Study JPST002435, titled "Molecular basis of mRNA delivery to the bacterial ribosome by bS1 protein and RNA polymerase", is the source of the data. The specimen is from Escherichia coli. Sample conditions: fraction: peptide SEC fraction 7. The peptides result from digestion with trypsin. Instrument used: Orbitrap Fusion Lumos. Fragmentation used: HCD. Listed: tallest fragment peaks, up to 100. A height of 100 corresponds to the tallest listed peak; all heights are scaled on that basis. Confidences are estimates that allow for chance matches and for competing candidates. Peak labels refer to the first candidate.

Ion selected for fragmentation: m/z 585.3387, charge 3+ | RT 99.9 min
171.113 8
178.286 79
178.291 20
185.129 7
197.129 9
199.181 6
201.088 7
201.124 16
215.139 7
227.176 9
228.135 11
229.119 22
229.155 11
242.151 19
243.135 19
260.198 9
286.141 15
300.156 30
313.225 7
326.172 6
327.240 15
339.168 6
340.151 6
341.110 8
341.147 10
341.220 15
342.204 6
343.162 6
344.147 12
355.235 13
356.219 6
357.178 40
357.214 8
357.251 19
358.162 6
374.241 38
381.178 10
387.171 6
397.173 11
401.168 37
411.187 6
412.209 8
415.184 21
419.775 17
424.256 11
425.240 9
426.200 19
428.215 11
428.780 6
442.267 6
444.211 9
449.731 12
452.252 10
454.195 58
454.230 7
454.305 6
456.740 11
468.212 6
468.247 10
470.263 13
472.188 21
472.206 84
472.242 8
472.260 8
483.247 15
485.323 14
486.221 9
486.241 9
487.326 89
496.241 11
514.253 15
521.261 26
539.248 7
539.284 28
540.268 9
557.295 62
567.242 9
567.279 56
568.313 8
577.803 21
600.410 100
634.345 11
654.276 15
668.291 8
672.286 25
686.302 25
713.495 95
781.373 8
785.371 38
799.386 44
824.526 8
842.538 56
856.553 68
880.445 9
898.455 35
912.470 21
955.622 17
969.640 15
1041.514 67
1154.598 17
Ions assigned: none made
Suggested sequence: no peptide assigned